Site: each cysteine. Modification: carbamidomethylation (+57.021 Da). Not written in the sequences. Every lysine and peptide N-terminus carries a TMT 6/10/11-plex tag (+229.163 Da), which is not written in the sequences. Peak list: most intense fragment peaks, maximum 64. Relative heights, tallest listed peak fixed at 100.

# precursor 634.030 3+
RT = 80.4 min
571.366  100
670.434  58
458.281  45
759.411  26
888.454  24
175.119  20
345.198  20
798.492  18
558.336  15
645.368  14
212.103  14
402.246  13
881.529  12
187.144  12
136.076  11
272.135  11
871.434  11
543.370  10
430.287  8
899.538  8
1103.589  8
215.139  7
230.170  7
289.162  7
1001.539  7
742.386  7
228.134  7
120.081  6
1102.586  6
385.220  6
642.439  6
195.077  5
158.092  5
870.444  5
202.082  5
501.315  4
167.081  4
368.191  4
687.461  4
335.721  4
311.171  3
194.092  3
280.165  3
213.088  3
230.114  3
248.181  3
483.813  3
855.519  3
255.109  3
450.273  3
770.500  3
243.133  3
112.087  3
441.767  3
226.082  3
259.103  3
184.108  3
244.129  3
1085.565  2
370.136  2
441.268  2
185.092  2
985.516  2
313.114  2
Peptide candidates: {"DLLVQTLENSGVLNR": 0.99}
Modified residues: only the fixed ones
Molecular formula: C79[13C]4H143N22[15N]O27
Calculated mass: 1899.0628 Da
Intensity explained: 87%
Bond coverage: 14 of 14
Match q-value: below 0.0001
Organism: Homo sapiens
Observed mass: 1899.068 Da
Order taken from the database: none
Fragment ions: y1 = 175.119, y2 = 289.162, y3 = 402.246, y4 = 501.315, y5 = 558.336, y6 = 645.368, y7 = 759.411, y8 = 888.454, y9 = 1001.539, y10 = 1102.586, b1 = 345.198, b2 = 458.281, b3 = 571.366, b4 = 670.434, b5 = 798.492, b6 = 899.538, y1-17 = 158.092, y2-17 = 272.135, y3-17 = 385.220, y7-17 = 742.386, y8-18 = 870.444, y8-17 = 871.434, y10-17 = 1085.565, b6-18 = 881.529, a2 = 430.287, a3 = 543.370, a4 = 642.439, a5 = 770.500, internal TL-28 = 187.144, internal NS = 202.082, internal QT-18 = 212.103, internal TL = 215.139, internal VQ = 228.134, internal QT = 230.114, internal LE = 243.133, internal SGV = 244.129, internal NSG = 259.103, immonium R-17 = 112.087, cleaved tag = 230.170, y10 iso1 = 1103.589

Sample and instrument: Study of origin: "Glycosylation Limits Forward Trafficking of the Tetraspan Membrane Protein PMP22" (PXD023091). The material is from Homo sapiens. Sample details: strain: HEK293; material: cell lysate; treatment: anti-myc co-immunoprecipitation (PMP22 bait); extract: anti-myc immunoprecipitate; method: TMT 6-plex, MudPIT LC-MS/MS. Proteolytic enzyme: trypsin. Frag. method: HCD.